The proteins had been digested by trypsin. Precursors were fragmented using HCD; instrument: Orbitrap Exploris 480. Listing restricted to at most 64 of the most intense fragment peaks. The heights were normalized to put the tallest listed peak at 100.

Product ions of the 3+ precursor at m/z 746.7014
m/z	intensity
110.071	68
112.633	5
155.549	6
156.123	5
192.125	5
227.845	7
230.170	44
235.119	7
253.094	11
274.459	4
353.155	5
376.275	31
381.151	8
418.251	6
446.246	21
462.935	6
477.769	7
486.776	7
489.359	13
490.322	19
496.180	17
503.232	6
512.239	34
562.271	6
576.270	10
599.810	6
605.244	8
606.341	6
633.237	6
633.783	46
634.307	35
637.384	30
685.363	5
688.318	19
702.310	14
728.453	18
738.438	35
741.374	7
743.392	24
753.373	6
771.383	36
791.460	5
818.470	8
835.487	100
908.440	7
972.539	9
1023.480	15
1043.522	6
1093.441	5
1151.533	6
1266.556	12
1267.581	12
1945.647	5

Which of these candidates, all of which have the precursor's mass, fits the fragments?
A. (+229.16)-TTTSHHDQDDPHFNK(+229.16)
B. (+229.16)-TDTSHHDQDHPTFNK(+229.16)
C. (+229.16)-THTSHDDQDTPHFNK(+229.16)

Answer: B

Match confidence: firm
Marked peaks: 376.275: y1; 490.322: y2; 637.384: y3; 738.438: y4; 835.487: y5; 418.251: y5++; 972.539: y6; 486.776: y6++; 446.246: b2; 771.383: b5; 908.440: b6; 1023.480: b7; 512.239: b7++; 1151.533: b8; 576.270: b8++; 1266.556: b9; 633.783: b9++; 702.310: b10++; 818.470: y5-NH3; 477.769: y6-H2O++; 599.810: y8-NH3++; 753.373: b5-H2O; 503.232: b7-H2O++; 743.392: a5; 235.119: int HP; 253.094: int HD; 381.151: int HDQ; 496.180: int HDQD; 110.071: immonium H; 230.170: tag ion